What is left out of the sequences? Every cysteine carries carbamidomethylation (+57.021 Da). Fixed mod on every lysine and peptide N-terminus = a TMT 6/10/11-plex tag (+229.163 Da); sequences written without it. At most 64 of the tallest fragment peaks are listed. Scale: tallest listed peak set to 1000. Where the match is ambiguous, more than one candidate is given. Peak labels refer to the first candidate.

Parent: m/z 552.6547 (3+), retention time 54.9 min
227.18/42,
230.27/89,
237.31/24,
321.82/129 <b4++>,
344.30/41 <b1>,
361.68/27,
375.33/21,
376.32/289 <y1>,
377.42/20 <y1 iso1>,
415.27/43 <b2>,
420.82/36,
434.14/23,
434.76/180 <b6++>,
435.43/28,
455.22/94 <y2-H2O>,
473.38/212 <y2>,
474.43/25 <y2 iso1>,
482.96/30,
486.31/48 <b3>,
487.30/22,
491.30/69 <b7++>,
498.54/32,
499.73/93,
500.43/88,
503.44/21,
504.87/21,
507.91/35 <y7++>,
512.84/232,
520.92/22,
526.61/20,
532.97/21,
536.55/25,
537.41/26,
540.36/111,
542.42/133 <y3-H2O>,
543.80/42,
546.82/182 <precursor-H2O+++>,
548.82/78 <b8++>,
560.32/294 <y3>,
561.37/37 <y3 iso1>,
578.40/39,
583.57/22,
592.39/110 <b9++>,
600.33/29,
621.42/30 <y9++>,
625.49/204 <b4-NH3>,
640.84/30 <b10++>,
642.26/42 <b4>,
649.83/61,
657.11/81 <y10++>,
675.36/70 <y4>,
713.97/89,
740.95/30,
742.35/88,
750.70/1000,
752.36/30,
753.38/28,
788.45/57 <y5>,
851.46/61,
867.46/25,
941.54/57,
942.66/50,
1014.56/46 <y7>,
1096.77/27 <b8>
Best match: NAARPELDSPK
Confidence in the match: 0.99
Modified residues: only the fixed ones; Error: +0.9 ppm; Matched intensity: 49%; From protein: DNA-directed RNA polymerase subunit (PAPYR_4329, A0ABQ8UK52); Taxon: Paratrimastix pyriformis; Order not shown by the fragments: P5-E6

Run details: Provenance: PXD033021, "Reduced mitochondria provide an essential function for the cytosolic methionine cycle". Sample origin: Paratrimastix pyriformis. Proteolysis was carried out with trypsin. Data were collected with CID fragmentation on Orbitrap Fusion. Low-resolution MS/MS; allow 0.5 m/z on fragment masses.